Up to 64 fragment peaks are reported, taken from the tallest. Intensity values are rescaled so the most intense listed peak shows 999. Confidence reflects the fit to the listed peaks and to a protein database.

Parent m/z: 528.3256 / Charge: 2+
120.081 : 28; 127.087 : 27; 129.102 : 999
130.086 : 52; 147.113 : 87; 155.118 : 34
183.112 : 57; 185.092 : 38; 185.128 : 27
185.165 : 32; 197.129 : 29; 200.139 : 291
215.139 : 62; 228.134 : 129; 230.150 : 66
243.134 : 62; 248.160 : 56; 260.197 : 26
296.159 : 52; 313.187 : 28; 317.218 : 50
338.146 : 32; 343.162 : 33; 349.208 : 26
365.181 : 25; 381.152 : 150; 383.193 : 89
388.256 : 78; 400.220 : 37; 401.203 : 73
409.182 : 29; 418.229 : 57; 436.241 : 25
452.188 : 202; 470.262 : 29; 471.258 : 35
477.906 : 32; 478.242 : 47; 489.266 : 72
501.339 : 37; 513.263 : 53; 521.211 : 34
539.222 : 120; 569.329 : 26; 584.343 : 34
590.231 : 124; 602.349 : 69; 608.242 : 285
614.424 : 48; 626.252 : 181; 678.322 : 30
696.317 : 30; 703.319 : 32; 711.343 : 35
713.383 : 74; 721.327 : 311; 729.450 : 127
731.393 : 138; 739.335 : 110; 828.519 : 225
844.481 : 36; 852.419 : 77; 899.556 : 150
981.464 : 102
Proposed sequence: (+57.02)-VAVDIIAGLK, probability 85%
Mods: carbamidomethylation on the N-terminus | Molecular formula: C48H86N12O14 | Theoretical neutral mass: 1054.6386 Da | Precursor mass error: -1.9 ppm | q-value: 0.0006 | Protein match: Paired amphipathic helix protein Sin3a-like (LOC113506650, A0A7E5WWP7) | Location: 330-339
Fragment annotation: 147.113 y1, 260.197 y2, 317.218 y3, 388.256 y4, 501.339 y5, 614.424 y6, 729.450 y7, 828.519 y8, 899.556 y9, 228.134 b2, 130.086 y1-17, 129.102 a1, 200.139 a2

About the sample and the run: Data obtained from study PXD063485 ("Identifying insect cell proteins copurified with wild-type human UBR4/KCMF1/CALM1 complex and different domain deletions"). Sample species: Trichoplusia ni. Sample details: strain: High Five cells; material: purified recombinant human UBR4/KCMF1/CALM1 complex with copurified insect proteins; extract: HisTrap affinity and size-exclusion purification. The protease used was trypsin. Acquired on Orbitrap Exploris 480 with HCD.